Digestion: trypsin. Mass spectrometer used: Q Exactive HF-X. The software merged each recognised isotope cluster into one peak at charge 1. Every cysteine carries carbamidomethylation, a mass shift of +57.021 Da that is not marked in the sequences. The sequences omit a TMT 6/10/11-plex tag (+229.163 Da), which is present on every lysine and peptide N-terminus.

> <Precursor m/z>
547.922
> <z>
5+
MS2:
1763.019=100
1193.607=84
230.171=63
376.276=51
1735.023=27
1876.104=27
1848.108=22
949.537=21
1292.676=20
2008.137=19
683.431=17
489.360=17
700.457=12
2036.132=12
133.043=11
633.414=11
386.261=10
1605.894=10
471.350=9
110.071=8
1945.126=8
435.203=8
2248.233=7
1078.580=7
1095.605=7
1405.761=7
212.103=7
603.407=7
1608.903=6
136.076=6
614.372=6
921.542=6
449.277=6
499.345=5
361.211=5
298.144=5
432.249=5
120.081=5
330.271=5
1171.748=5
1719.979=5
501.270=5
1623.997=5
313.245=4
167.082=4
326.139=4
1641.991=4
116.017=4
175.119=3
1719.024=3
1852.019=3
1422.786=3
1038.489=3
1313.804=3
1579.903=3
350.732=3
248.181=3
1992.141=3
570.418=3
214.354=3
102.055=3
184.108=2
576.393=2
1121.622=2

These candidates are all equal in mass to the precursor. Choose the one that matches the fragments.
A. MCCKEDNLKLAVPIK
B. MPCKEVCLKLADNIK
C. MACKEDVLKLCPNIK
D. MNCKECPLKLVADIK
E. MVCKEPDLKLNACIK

MACKEDVLKLCPNIK, listed as C.

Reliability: 0.99
Matched peaks:
102.055,immonium E
133.043,immonium C(cam)
184.108,PN-CO internal
212.103,PN internal
230.171,tag ion
350.732,y4^2
361.211,b1
376.276,y1
432.249,b2
471.350,y2-H2O
489.360,y2
570.418,VLK internal
603.407,y3
683.431,y4-NH3
700.457,y4
921.542,a4
949.537,b4
1078.580,b5
1193.607,b6
1292.676,b7
1313.804,y7-NH3
1405.761,b8
1735.023,a9
1763.019,b9
1848.108,a10
1876.104,b10
2008.137,a11
2036.132,b11